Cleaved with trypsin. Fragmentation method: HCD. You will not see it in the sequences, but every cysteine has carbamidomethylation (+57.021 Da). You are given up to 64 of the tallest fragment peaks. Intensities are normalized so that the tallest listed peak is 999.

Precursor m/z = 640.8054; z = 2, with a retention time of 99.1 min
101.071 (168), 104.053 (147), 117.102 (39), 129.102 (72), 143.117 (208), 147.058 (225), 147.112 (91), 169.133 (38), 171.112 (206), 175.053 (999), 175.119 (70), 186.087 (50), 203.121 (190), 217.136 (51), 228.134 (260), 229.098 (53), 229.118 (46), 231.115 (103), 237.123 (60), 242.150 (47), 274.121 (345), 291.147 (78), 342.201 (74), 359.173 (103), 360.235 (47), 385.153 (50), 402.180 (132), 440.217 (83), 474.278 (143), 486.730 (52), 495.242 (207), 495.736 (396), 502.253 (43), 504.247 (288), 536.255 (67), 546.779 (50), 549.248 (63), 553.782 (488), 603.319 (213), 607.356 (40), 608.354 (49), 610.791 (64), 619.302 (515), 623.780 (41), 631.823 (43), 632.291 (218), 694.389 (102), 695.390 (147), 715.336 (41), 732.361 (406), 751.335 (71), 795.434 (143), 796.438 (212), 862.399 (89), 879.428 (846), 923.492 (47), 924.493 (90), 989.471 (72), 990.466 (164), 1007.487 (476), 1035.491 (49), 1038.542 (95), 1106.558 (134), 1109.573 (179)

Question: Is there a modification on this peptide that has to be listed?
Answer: Yes (carbamylation on the N-terminus).

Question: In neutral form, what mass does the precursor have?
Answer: 1279.596 Da; that is (m/z − 1.00728) times 2.

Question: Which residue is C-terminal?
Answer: Lysine (K)

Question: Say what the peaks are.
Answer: [(175.05, "b1"), (879.43, "y7"), (553.78, "y9^2"), (1007.49, "y8"), (732.36, "y6"), (495.74, "y8-NH3^2"), (274.12, "b2"), (504.25, "y8^2"), (228.13, "internal VQ"), (147.06, "a1"), (632.29, "precursor-NH3^2"), (603.32, "y5"), (495.24, "y8-H2O^2"), (101.07, "imm(Q)"), (990.47, "y8-NH3"), (104.05, "imm(M)"), (474.28, "y4"), (1106.56, "y9"), (402.18, "b3"), (147.11, "y1"), (862.40, "y7-NH3"), (440.22, "y7^2"), (129.10, "y1-H2O"), (989.47, "y8-H2O"), (549.25, "b4"), (385.15, "b3-NH3"), (360.24, "y3"), (715.34, "y6-NH3")]

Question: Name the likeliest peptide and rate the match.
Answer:
1. [Carbamyl]-MVQFEENGRK: confident, 99%